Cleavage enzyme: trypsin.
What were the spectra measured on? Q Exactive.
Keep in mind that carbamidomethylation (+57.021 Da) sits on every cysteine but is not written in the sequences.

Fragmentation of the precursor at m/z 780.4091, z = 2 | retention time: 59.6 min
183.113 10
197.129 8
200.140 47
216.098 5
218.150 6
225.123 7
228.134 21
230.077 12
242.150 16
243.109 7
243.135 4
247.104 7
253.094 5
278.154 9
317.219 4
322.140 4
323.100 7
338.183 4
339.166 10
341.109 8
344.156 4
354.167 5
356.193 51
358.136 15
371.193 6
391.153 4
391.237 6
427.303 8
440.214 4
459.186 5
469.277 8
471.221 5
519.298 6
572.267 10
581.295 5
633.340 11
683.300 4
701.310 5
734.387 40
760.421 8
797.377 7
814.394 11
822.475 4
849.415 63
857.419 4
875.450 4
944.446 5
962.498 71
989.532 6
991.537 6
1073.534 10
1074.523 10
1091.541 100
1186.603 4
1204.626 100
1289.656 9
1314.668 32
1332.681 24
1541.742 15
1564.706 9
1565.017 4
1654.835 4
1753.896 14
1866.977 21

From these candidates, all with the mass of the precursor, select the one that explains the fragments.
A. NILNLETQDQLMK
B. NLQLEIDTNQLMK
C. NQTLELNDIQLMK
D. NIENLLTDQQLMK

B
Matches among the b and y ions: 5 for A, 13 for B, 5 for C and 6 for D.

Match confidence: 99%
Fragment ions:
200.140: a2
216.098: int TN
225.123: int LE-H2O
228.134: b2
242.150: int LQ
243.109: int NQ
243.135: int LE
278.154: y2
338.183: b3-H2O
339.166: b3-NH3
344.156: int TNQ
356.193: b3
371.193: int QLE
391.237: y3
459.186: int DTNQ
469.277: b4
519.298: y4
581.295: b5-NH3
633.340: y5
734.387: y6
849.415: y7
962.498: y8
1073.534: y9-H2O
1074.523: y9-NH3
1091.541: y9
1204.626: y10
1314.668: y11-H2O
1332.681: y11
Apparently also in the isolation window: DNQLIVIHDHYLDNLTDVAK (3+, m/z 779.40): y2 218.150, b2 230.077, y3 317.219, b3 358.136, b4 471.221, y7 760.421, y8 875.450